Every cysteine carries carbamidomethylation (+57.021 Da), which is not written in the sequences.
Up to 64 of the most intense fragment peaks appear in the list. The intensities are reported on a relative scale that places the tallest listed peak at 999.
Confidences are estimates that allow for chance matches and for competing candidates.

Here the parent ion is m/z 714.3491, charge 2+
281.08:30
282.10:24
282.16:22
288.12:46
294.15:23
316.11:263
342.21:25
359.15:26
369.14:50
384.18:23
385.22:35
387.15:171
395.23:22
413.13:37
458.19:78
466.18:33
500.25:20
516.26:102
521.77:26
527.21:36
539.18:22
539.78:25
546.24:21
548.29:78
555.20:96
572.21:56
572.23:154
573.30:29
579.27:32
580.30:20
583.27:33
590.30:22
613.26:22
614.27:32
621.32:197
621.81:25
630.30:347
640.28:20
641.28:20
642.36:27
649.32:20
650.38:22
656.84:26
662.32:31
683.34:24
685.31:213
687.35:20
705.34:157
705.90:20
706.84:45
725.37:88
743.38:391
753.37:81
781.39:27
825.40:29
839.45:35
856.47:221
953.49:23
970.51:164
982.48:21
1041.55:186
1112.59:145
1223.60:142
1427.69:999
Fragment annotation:
ion	m/z
y3 +THK	385.22
y4 +M	516.26
y5 +N	630.30
y6 +I	743.38
y7 +L	856.47
y8 +N	970.51
y9 +A	1041.55
y10 +A	1112.59
y11^2+ +E	621.32
y12^2+ +A	656.84
b3 +DAE	316.11
b4 +A	387.15
b5 +A	458.19
b6 +N	572.23
b7 +L	685.31
y6-H2O	725.37
y7-NH3	839.45
y8-NH3	953.49
y10-NH3^2+	548.29
y11-H2O	1223.60
b4-H2O	369.14
b6-NH3	555.20
a3	288.12
a4	359.15
precursor-H2O^2+	705.34
precursor	1427.69
Best match: DAEAANLINMTHK
Match probability: 99%
Mods: none
Calculated monoisotopic mass: 1426.6875 Da
Backbone bonds with an ion: 10 of 12
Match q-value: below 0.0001
Taxon: Saccharomyces cerevisiae
Observed mass: 1426.684 Da

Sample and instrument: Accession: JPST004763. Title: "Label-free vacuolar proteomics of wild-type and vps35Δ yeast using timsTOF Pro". Sample origin: Saccharomyces cerevisiae. Experimental condition: strain: BY4741; material: isolated vacuoles; genotype: vps35 deletion; time: stationary phase. Protease used: trypsin. Instrument of acquisition: timsTOF Pro.